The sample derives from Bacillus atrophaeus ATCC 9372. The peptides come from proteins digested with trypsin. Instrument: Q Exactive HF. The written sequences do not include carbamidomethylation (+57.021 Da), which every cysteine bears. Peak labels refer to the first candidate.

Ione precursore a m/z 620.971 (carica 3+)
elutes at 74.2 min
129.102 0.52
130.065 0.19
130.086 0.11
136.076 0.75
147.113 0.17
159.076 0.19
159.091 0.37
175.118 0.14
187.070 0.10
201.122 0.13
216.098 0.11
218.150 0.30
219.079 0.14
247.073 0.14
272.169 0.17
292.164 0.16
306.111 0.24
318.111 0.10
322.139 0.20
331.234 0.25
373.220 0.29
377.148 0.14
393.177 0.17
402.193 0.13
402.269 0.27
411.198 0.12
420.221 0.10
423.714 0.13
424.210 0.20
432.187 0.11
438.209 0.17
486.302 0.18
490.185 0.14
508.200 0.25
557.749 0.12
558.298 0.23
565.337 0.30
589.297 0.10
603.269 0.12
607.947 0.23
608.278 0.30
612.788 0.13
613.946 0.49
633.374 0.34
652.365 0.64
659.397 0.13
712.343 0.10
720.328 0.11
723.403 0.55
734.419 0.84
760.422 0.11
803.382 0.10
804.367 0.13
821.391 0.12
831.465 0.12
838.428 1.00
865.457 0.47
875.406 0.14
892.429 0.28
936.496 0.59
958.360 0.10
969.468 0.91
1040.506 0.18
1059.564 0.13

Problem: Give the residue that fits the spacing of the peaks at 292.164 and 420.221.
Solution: Observed difference: 128.057. Matching residue: glutamine (Q). Residue mass: 128.059.

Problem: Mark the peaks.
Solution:
- 838.428: y8
- 969.468: y9
- 136.076: imm(Y)
- 652.365: y6
- 723.403: y7
- 129.102: y1-H2O
- 159.091: imm(W)
- 565.337: y5
- 218.150: y2
- 892.429: b7
- 402.269: y4
- 331.234: y3
- 322.139: int. ASY
- 1040.506: y10
- 147.113: y1
- 393.177: int. ASYA
- 438.209: b7-NH3(2+)
- 292.164: b2
- 875.406: b7-NH3
- 247.073: int. MD
- 219.079: int. MD-CO
- 402.193: b6-H2O(2+)
- 201.122: y2-NH3
- 804.367: b6-NH3
- 821.391: b6
- 411.198: b6(2+)
- 216.098: int. NT
- 130.086: y1-NH3
- 712.343: y13-H2O(2+)
- 187.070: int. DA
- 318.111: int. AMD
- 420.221: b3
- 803.382: b6-H2O

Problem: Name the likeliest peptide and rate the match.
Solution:
  YKQWNTAMDASYAIAK: very strong, 99%
Likely also present: TGM(+15.99)AMTFITPR (2+), giving b2 159.076, y1 175.118, y2 272.169, b3 306.111, y3 373.220, b4 377.148, y4 486.302, y5 633.374, y6 734.419, y7 865.457, y8 936.496